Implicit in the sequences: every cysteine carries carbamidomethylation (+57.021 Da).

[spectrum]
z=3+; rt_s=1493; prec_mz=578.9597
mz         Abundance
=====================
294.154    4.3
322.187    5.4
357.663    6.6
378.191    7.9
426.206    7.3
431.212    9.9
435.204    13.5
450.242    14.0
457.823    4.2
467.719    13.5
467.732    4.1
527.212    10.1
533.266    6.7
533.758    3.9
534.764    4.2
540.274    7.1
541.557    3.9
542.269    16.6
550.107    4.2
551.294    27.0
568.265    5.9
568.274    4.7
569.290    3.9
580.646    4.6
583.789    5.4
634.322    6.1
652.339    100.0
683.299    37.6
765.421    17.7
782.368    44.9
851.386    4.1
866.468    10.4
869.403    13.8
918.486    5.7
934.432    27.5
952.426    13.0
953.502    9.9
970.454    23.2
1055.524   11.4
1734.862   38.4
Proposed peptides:
1. GVHHHDVSTITTQFR	confident, 99%
Modifications: none
Molecular formula: C75H115N25O23
Mass error: -1.4 ppm
Share of listed intensity explained: 80%
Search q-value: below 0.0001
Protein: GTP cyclohydrolase 1 (folE, Q9AAY3)
Residues the ladder does not order: G1-H3, F14-R15
Peak assignments: [(294.15, "b(3)"), (322.19, "y(2)"), (426.21, "b(8)-H2O²⁺"), (431.21, "b(4)"), (435.20, "b(8)²⁺"), (450.24, "y(3)"), (527.21, "int HHHD"), (533.27, "b(10)-H2O²⁺"), (540.27, "a(5)"), (542.27, "b(10)²⁺"), (551.29, "y(4)"), (568.27, "b(5)"), (583.79, "b(11)-H2O²⁺"), (634.32, "y(5)-H2O"), (652.34, "y(5)"), (683.30, "b(6)"), (765.42, "y(6)"), (782.37, "b(7)"), (851.39, "b(8)-H2O"), (866.47, "y(7)"), (869.40, "b(8)"), (952.43, "b(9)-H2O"), (953.50, "y(8)"), (970.45, "b(9)"), (1734.86, "p")]

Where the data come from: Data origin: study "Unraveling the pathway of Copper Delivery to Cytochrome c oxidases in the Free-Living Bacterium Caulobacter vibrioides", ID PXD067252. Biological source: Caulobacter vibrioides NA1000. Sample conditions: strain: NA1000; material: whole cells. Peptides were generated by digestion with trypsin. Measurements were performed with timsTOF Pro as the instrument.